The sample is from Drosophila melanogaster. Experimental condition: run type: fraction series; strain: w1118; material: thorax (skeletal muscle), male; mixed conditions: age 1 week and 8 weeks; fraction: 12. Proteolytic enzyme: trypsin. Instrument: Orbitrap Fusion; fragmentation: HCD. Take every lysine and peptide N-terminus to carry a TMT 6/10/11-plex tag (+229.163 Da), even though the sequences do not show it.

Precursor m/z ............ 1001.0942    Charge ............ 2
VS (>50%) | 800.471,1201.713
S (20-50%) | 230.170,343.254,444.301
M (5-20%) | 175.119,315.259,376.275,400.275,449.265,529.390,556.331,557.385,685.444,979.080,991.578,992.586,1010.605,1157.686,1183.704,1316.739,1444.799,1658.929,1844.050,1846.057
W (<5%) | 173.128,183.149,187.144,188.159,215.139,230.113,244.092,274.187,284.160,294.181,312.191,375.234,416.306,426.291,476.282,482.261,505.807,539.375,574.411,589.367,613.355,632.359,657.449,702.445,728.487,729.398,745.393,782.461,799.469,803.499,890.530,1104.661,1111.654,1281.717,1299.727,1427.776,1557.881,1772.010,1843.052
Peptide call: LTLQDPLTSTLLTTVR
Assignment confidence: 0.99
PTMs: only the fixed ones; Elemental formula: C86[13C]4H158N21[15N]O28; Mass error: +0.9 ppm; Matched intensity: 83%; From protein: rRNA methyltransferase 3, mitochondrial (CG14100, Q9VW14); Neutral mass: 2000.174 Da
Fragment assignments:
y1	175.12
y2	274.19
y3	375.23
y4	476.28
y5	589.37
y6	702.45
y7	803.50
y8	890.53
y9	991.58
y10	1104.66
y11	1201.71
y12	1316.74
y13	1444.80
y14	1557.88
y15	1658.93
b1	343.25
b2	444.30
b3	557.39
b4	685.44
b5	800.47
b7	1010.61
b8	1111.65
b10	1299.73
y11-H2O	1183.70
y13-NH3	1427.78
b2-H2O	426.29
b3-H2O	539.38
b5-H2O	782.46
b10-H2O	1281.72
a1	315.26
a2	416.31
a3	529.39
a4	657.45
precursor-NH3²⁺	992.59
int(TL-CO)	187.14
int(TL)	215.14
int(QD)	244.09
int(PLT-H2O)	294.18
int(PLT)	312.19
int(PLTSTL)	613.36
tag ion	230.17